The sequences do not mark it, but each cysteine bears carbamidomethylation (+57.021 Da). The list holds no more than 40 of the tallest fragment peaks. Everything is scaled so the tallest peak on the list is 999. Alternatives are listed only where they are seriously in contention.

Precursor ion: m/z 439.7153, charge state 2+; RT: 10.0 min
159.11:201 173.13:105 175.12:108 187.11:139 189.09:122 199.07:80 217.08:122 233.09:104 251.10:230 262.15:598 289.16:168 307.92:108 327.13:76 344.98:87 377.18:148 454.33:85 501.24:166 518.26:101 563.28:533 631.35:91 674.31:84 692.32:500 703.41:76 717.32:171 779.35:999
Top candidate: VSESVDSR
Confidence in the match: secure
Formula: C34H59N11O16
Theoretical neutral mass: 877.4141 Da
Matched intensity: 70%
Cleavages seen: 6 of 7
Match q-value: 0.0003
Order not shown by the fragments: S4-V5
Annotated peaks:
| m/z | ion |
|---|---|
| 779.35 | y7 |
| 262.15 | y2 |
| 563.28 | y5 |
| 692.32 | y6 |
| 159.11 | a2 |
| 377.18 | y3 |
| 187.11 | b2 |
| 217.08 | internal SE |
| 189.09 | internal SE-CO |
| 175.12 | y1 |
| 674.31 | y6-H2O |
| 199.07 | internal SE-H2O |

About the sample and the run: The sample was sourced from Nicotiana benthamiana. Conditions of this sample: material: leaf; treatment: biotin labelling; time: 30 min; extract: streptavidin enrichment of biotinylated proteins. Digest: trypsin. Setup: Q Exactive, HCD.